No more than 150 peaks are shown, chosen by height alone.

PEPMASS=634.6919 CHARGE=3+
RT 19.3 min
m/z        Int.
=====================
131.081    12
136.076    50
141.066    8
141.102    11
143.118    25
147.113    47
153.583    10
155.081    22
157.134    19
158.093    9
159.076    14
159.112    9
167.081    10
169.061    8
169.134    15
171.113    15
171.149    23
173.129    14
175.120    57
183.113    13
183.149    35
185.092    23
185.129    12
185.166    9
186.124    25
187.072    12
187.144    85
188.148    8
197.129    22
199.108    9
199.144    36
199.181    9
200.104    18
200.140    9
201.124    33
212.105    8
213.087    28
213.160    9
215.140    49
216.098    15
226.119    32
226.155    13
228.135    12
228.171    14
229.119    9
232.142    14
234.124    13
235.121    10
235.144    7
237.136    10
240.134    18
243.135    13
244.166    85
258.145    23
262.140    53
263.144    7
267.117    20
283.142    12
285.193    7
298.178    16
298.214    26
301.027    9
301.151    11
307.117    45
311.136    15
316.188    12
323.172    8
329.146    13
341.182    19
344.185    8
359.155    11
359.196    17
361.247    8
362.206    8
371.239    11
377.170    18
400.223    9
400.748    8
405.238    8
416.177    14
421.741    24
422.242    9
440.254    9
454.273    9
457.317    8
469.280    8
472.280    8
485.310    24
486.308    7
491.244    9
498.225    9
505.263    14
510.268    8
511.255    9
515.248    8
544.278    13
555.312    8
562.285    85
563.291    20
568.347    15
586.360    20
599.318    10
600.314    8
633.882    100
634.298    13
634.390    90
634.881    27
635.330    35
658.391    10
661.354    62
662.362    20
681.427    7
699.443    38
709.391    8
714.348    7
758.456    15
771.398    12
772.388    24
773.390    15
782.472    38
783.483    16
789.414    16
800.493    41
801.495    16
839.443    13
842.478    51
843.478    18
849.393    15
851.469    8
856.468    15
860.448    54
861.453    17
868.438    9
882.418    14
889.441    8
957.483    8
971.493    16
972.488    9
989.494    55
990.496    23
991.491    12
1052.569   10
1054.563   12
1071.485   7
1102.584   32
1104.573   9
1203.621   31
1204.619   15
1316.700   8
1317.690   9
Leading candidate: KVSAVTLTIEAQVGKDDK
Chance of being right: 99%
Modifications: none | Monoisotopic mass: 1901.0470 Da | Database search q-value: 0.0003 | Protein: Large ribosomal subunit protein bL9 (rplI, A0A0K2G6G8) | Location: 71-88 | Order not fixed by the main ion series: K1-V2, S3-V5
Ion assignments:
y1+: 147.113
b2+: 228.171
internal-VSA-H2O: 240.134
internal-VSA: 258.145
y2+: 262.140
y2+ 13C: 263.144
internal-VGK: 285.193
b3-NH3+: 298.178
internal-GKD: 301.151
internal-EAQ-H2O: 311.136
internal-TLT: 316.188
internal-EAQ: 329.146
internal-TIE: 344.185
y3-H2O+: 359.155
internal-SAVT: 359.196
y3+: 377.170
internal-VGKD: 400.223
b8++: 400.748
internal-GKDD: 416.177
a5+: 457.317
b5+: 485.310
y4+: 505.263
y5-H2O+: 544.278
y5+: 562.285
y5+ 13C: 563.291
b6-H2O+: 568.347
b6+: 586.360
y6+: 661.354
y6+ 13C: 662.362
b7-H2O+: 681.427
b7+: 699.443
y13++: 709.391
y7-H2O+: 771.398
y7-NH3+: 772.388
y7-NH3+ 13C: 773.390
b8-H2O+: 782.472
y7+: 789.414
b8+: 800.493
b8+ 13C: 801.495
y8+: 860.448
y8+ 13C: 861.453
y9-H2O+: 971.493
y9-H2O+ 13C: 972.488
y9+: 989.494
y9+ 13C: 990.496
y9+ 13C2: 991.491
y10+: 1102.584
y11+: 1203.621
y11+ 13C: 1204.619
y12+: 1316.700

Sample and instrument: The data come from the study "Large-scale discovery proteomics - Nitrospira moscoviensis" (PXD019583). The sample is from Nitrospira moscoviensis. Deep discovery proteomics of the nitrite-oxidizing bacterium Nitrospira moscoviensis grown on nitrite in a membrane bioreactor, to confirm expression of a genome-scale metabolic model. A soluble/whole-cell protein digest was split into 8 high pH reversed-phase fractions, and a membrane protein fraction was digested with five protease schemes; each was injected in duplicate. Experimental condition: strain: M-1; genome: NZ_CP011801.1; material: cells; medium: NOB mineral salts medium with nitrite; setting: membrane bioreactor, steady state; extract: membrane protein fraction (DDM solubilised). Digest: trypsin. Spectra were acquired on Q Exactive.